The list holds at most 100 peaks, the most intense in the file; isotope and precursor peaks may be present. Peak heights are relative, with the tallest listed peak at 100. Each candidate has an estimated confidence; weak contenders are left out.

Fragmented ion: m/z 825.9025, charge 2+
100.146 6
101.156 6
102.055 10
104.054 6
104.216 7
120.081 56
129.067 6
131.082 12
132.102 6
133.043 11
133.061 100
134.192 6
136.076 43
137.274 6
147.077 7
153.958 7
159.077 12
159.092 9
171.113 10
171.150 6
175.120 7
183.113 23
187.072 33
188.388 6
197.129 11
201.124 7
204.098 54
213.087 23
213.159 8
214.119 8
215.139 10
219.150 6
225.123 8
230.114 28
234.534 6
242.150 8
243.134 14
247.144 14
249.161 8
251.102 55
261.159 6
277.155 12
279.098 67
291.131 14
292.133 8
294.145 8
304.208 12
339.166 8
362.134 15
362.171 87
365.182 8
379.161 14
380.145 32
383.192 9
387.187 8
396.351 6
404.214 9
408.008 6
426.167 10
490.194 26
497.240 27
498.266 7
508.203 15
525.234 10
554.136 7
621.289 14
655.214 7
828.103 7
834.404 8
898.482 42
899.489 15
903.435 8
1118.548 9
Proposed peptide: DYTQINVGNLELSAN
Confidence: confident
Calculated monoisotopic mass: 1649.7897 Da; Matched intensity: 53%; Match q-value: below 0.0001; Precursor neutral mass: 1649.790 Da; Order not fixed by the main ion series: D1-Y2, N6-V7, G8-L10
Peak annotations: 102.06 Imm-E, 131.08 int SA-CO, 133.06 y1, 136.08 Imm-Y, 159.08 int SA, 183.11 int LS-H2O, 187.07 y2-NH3, 201.12 int LS, 204.10 y2, 214.12 int NV, 215.14 int LE-CO, 225.12 int LE-H2O, 230.11 int TQ, 242.15 int QI, 243.13 int LE, 251.10 a2, 279.10 b2, 291.13 y3, 362.13 b3-H2O, 380.15 b3, 387.19 y4-NH3, 404.21 y4, 490.19 b4-H2O, 508.20 b4, 621.29 b5, 834.40 b7, 1118.55 b10

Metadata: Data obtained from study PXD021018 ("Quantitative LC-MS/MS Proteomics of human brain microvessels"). The biological source of the sample is Homo sapiens. Sample details: material: brain microvessels; extract: tryptic peptides (FASP). Digestion: trypsin. Acquired on Q Exactive HF with HCD.